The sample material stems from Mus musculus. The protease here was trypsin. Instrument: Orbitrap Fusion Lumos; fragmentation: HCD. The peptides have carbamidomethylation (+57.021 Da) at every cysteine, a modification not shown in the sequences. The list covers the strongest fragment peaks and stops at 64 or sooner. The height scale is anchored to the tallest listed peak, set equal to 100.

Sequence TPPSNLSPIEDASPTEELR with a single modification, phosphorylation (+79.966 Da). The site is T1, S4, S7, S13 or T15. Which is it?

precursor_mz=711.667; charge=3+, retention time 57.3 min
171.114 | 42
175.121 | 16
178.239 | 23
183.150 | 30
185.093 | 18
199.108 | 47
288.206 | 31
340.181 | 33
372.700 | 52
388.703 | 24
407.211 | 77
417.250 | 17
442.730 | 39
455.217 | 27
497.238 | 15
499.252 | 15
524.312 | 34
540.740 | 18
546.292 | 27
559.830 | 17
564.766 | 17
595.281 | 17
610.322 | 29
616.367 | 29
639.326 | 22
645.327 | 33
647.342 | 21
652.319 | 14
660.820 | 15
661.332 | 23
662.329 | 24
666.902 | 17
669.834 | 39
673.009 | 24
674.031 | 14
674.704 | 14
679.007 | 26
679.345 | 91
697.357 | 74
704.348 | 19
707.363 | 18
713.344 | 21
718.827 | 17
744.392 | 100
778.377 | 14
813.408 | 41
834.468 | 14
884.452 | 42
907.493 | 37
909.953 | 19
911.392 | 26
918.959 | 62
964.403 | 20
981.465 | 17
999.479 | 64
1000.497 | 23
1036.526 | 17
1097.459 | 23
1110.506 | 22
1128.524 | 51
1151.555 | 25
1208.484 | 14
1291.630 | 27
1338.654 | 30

On the basis of y6²⁺ at 372.700, y5 at 647.342 and y6 at 744.392, the site that fits is S13, not T15. When tested against b7 at 697.357, b9 at 907.493 and y7 at 911.392, the placement at S13 holds and the placement at S7 does not. What is seen for b6 at 610.322, b7 at 697.357 and b9 at 907.493 fits S13 and does not fit S4. The modification is assigned to S13: TPPSNLSPIEDAS(+79.97)PTEELR.

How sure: very high, 99%
Marked peaks: 171.114 = a2, 175.121 = y1, 185.093 = PS internal, 199.108 = b2, 288.206 = y2, 372.700 = y6²⁺, 407.211 = y7-H3PO4²⁺, 417.250 = y3, 442.730 = y8-H3PO4²⁺, 455.217 = PIED internal, 497.238 = b5, 499.252 = PSNLS internal, 546.292 = y4, 564.766 = y10-H3PO4²⁺, 610.322 = b6, 647.342 = y5, 669.834 = y12-H3PO4²⁺, 679.007 = precursor-H3PO4³⁺, 679.345 = b7-H2O, 697.357 = b7, 713.344 = y13-H3PO4²⁺, 718.827 = y12²⁺, 744.392 = y6, 813.408 = y7-H3PO4, 884.452 = y8-H3PO4, 907.493 = b9, 911.392 = y7, 918.959 = y17-H3PO4²⁺, 999.479 = y9-H3PO4, 1036.526 = b10, 1097.459 = y9, 1128.524 = y10-H3PO4, 1151.555 = b11, 1208.484 = y10-H2O, 1291.630 = b13-H3PO4, 1338.654 = y12-H3PO4